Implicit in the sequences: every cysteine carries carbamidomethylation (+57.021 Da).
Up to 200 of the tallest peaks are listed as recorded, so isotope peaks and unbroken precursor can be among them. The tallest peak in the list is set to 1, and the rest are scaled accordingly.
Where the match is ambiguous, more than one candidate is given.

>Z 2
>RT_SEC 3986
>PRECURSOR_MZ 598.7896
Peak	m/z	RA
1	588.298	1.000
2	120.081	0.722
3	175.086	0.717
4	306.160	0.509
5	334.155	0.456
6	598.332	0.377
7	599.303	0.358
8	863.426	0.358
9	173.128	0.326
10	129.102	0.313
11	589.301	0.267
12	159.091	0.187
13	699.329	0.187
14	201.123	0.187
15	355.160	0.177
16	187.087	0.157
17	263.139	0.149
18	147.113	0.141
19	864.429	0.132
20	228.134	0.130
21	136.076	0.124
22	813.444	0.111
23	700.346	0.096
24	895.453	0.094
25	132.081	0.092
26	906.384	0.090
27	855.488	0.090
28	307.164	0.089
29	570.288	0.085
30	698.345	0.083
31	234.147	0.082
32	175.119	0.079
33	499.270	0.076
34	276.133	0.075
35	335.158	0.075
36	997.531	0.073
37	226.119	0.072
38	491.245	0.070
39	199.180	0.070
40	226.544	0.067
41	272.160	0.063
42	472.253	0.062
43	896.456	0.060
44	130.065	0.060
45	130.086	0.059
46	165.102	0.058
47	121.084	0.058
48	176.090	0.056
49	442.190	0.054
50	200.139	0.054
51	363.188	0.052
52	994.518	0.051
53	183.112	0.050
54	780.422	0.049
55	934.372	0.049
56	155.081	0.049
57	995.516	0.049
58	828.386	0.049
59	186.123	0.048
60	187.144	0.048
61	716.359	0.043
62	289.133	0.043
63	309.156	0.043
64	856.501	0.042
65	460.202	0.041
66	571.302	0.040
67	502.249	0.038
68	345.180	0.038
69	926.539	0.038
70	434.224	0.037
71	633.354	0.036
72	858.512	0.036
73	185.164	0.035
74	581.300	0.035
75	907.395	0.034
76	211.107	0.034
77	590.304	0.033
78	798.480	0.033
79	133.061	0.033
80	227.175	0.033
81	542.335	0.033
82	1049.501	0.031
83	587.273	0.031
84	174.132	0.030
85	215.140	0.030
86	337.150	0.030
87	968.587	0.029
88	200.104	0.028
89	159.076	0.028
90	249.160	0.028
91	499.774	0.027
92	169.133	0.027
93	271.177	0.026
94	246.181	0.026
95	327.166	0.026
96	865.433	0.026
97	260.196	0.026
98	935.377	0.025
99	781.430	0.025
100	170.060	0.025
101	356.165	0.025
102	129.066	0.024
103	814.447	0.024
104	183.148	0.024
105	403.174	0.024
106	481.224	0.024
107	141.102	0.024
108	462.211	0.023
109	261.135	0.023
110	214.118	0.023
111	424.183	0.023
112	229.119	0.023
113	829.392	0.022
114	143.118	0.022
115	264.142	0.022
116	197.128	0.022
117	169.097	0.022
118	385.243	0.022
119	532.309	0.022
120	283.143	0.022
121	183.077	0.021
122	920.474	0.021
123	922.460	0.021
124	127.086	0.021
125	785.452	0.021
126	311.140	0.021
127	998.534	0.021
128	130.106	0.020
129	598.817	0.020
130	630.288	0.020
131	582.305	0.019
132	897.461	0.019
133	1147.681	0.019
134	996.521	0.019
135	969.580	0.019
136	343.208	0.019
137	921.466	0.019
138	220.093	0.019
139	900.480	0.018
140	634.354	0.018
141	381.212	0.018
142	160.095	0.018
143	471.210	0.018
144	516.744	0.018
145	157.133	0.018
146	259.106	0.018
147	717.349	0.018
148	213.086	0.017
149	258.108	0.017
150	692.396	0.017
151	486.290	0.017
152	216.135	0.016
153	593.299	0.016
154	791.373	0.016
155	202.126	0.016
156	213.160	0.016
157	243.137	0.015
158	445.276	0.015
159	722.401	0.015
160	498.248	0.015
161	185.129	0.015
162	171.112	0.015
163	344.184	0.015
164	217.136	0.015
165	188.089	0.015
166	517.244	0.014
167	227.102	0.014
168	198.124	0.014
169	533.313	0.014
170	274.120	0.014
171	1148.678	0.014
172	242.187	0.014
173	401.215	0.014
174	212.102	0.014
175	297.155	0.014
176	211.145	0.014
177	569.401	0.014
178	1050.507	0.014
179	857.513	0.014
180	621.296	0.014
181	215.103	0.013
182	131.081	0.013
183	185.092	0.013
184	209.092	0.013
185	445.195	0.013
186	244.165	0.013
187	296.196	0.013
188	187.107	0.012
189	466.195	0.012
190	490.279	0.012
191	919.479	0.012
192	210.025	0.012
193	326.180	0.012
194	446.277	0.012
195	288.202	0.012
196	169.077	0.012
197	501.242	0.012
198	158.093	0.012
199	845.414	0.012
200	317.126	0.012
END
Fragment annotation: y1 at 147.113, y2 at 234.147, y3 at 363.188, y4 at 434.224, y5 at 491.245, y6 at 588.298, y7 at 716.359, y8 at 863.426, y9 at 1049.501, b2 at 334.155, b3 at 481.224, y1-H2O at 129.102, y1-NH3 at 130.086, y2-H2O at 216.135, y3-H2O at 345.180, y6-H2O at 570.288, y7-H2O at 698.345, y7-NH3 at 699.329, y8-H2O at 845.414, y9-NH3²⁺ at 516.744, a2 at 306.160, internal-PG-CO at 127.086, internal-GA at 129.066, internal-PG at 155.081, internal-QP-CO at 198.124, internal-QP at 226.119, internal-GAE at 258.108, internal-FQ at 276.133, internal-PGAE at 355.160, internal-PGAES at 442.190, internal-WFQ at 462.211, imm F at 120.081, imm W at 159.091, imm F iso1 at 121.084, y1-H2O iso1 at 130.106, imm W iso1 at 160.095, a2 iso1 at 307.164, b2 iso1 at 335.158, internal-PGAE iso1 at 356.165, y9-NH3²⁺ iso1 at 517.244, y6 iso1 at 589.301, y6 iso2 at 590.304, y8 iso1 at 864.429, y8 iso2 at 865.433, y9 iso1 at 1050.507
Suggested sequence: FWFQPGAESK
Match confidence: 0.99
Elemental formula: C58H77N13O15
Monoisotopic mass: 1195.5662 Da
Mass error: -1.3 ppm
Intensity explained: 46%
Protein: CoA-binding protein (Ferpe_0933, H9UC01)
Position in protein: 91-100
Protein's organism: Fervidobacterium pennivorans
Precursor neutral mass: 1195.565 Da
Order not fixed by the main ion series: none

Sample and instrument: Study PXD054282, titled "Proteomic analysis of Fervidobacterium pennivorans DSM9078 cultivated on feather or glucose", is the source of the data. The sample was sourced from Fervidobacterium pennivorans DSM 9078. Sample details: strain: DSM 9078; genome: CP003260. Cleavage enzyme: trypsin. Instrument for these spectra: Orbitrap Exploris 480.